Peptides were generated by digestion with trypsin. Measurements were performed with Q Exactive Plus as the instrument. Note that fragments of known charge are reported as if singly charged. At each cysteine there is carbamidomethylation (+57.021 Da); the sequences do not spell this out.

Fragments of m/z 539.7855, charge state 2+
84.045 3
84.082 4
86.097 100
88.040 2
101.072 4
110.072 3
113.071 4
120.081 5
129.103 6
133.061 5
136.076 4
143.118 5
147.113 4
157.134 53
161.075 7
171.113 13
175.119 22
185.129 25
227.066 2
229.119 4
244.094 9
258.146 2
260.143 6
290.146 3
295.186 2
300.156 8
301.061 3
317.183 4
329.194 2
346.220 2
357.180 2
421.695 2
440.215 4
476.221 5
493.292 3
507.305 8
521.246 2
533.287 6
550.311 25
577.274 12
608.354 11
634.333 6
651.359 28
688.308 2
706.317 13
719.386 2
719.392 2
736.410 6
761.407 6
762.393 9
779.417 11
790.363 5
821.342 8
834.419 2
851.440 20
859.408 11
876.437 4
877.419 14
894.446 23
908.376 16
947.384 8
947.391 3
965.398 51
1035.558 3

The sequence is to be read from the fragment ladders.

The precursor m/z of 539.7855 at charge 2+ translates to a neutral mass of 1077.556 Da.

y-ion ladder, read starting at the C-terminus, from H2O plus a proton (19.018):
y1 175.119: +156.101 = R
y2 346.220: +171.101 = K(+43.01)
y3 493.292: +147.072 = F
y4 550.311: +57.019 = G
y5 651.359: +101.048 = T
y6 779.417: +128.058 = Q
y7 894.446: +115.029 = D
Step from the final y ion to the whole peptide (MH+): 184.12 = a gap, perhaps A + L/I

b series read N-terminus first; origin at a proton (1.007):
b2 185.129: +184.122 = a gap, perhaps A + L/I
b3 300.156: +115.027 = D

These steps get as far as {184.122}DQTGFK[+43.0058]R, leaving the gaps open.

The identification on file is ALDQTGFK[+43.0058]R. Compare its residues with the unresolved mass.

Gap 184.122 -> AL (184.121)
Peptide mass: 1077.557 Da (calculated).

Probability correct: 90%
Ion assignments: 86.097 [immonium L/I]; 157.134 [a2]; 651.359 [y5]; 185.129 [b2]; 550.311 [y4]; 894.446 [y7]; 175.119 [y1]; 877.419 [y7-NH3]; 779.417 [y6]; 244.094 [internal-DQ]; 762.393 [y6-NH3]; 300.156 [b3]; 634.333 [y5-NH3]; 533.287 [y4-NH3]; 761.407 [y6-H2O]; 120.081 [immonium F]; 876.437 [y7-H2O]; 101.072 [immonium Q]; 229.119 [internal-LD]; 84.045 [immonium Q-NH3]; 493.292 [y3]; 346.220 [y2]; 329.194 [y2-NH3]; 88.040 [immonium D]; 357.180 [internal-LDQ]